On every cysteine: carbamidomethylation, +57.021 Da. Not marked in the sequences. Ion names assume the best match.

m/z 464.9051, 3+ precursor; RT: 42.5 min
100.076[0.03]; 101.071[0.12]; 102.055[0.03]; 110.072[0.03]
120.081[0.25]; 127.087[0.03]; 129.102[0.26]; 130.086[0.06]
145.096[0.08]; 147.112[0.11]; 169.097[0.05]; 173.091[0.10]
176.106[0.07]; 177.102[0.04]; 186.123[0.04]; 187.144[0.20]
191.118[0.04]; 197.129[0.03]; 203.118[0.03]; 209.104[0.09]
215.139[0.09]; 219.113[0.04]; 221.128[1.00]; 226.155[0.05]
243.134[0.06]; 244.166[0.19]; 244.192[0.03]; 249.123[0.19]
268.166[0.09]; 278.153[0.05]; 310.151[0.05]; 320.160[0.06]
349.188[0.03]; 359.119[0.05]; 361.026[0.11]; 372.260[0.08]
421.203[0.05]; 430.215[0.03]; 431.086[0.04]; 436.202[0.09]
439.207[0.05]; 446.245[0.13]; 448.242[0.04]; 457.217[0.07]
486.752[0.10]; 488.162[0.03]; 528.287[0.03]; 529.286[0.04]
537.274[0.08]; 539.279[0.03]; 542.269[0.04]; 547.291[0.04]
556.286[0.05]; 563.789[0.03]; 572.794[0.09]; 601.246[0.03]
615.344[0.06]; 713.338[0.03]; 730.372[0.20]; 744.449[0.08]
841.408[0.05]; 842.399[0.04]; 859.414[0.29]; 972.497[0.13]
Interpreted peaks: 147.112 is y1, 244.166 is y2, 372.260 is y3, 615.344 is y5, 730.372 is y6, 859.414 is y7, 430.215 is y7^2, 972.497 is y8, 486.752 is y8^2, 537.274 is y9^2, 572.794 is y10^2, 249.123 is b2, 320.160 is b3, 421.203 is b4, 129.102 is y1-18, 130.086 is y1-17, 226.155 is y2-18, 713.338 is y6-17, 841.408 is y7-18, 563.789 is y10-18^2, 221.128 is a2, 145.096 is int. AT-28, 173.091 is int. AT, 187.144 is int. TL-28, 191.118 is int. FA-28, 197.129 is int. TL-18, 215.139 is int. TL, 219.113 is int. FA, 243.134 is int. LE, 359.119 is int. EDN, 488.162 is int. EDNE, 102.055 is imm E, 120.081 is imm F
Peptide matches: {"TFATLEDNEKPK": "99%"}
Molecular formula: C61H97N15O22; Calculated mass: 1391.6933 Da; Cleavages seen: 9 of 11; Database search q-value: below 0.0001; Protein: Leucine--tRNA ligase (leuS, A0ABM5M0D6); Organism: Bacillus atrophaeus; Observed mass: 1391.693 Da
Probably mixed in: AHTFVTGQTPAMK/3 at m/z 463.57, with 209.104 is b2, 278.153 is y2, 310.151 is b3, 349.188 is y3, 446.245 is y4, 457.217 is b4, 547.291 is y5, 556.286 is b5

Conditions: The sample is from Bacillus atrophaeus ATCC 9372. Sample details: strain: ATCC 9372; material: spores; extract: SDS-PAGE single band, trypsin digest. Cleaved with trypsin. Acquisition instrument: Q Exactive HF.